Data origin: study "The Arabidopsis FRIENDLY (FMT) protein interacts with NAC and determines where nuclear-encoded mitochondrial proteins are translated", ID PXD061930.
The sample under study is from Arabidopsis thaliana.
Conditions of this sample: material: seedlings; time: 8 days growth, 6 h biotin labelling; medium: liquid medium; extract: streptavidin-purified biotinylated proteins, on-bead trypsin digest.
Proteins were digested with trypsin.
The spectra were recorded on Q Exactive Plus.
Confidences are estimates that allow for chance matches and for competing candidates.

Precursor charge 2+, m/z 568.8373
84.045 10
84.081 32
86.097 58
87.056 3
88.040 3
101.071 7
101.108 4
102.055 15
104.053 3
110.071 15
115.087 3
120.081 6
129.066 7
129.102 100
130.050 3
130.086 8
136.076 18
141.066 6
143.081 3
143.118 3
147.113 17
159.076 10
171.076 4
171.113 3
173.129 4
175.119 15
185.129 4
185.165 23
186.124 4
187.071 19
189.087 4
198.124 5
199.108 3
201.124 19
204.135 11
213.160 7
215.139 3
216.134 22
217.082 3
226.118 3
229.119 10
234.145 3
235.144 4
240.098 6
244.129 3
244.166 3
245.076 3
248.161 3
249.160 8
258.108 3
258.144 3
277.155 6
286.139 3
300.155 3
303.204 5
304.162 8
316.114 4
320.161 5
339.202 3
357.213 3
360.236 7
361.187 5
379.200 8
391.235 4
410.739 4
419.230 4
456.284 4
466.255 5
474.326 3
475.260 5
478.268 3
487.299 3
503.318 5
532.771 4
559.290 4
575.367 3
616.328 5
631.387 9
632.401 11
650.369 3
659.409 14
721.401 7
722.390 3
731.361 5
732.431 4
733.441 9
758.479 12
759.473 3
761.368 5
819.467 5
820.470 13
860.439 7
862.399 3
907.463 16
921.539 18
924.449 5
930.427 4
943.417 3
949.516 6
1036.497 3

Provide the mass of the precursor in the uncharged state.
1135.660 Da, where the mass equals 2 times (m/z − 1.00728).

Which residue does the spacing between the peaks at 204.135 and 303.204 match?
Observed 99.069, residue mass 99.068, matched to valine (V).

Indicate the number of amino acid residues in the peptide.
The peptide is 11 residues long.

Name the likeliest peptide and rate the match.
  SKYVGVSLVGK - secure

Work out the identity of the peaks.
147.11 is y1+ | 204.14 is y2+ | 303.20 is y3+ | 503.32 is y5+ | 659.41 is y7+ | 758.48 is y8+ | 921.54 is y9+ | 216.13 is b2+ | 379.20 is b3+ | 478.27 is b4+ | 129.10 is y1-H2O+ | 130.09 is y1-NH3+ | 186.12 is y2-H2O+ | 198.12 is b2-H2O+ | 199.11 is b2-NH3+ | 361.19 is b3-H2O+ | 226.12 is internal GVS-H2O | 244.13 is internal GVS | 320.16 is internal YVG | 357.21 is internal GVSL | 391.24 is internal KYV | 419.23 is internal YVGV | 84.08 is imm(K-NH3) | 86.10 is imm(L/I) | 101.11 is imm(K) | 136.08 is imm(Y)

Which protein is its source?
D-3-phosphoglycerate dehydrogenase 2, chloroplastic (PGDH2, O04130), residues 212 to 222.

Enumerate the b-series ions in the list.
b2, b3 and b4.

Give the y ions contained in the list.
y1, y2, y3, y5, y7, y8 and y9.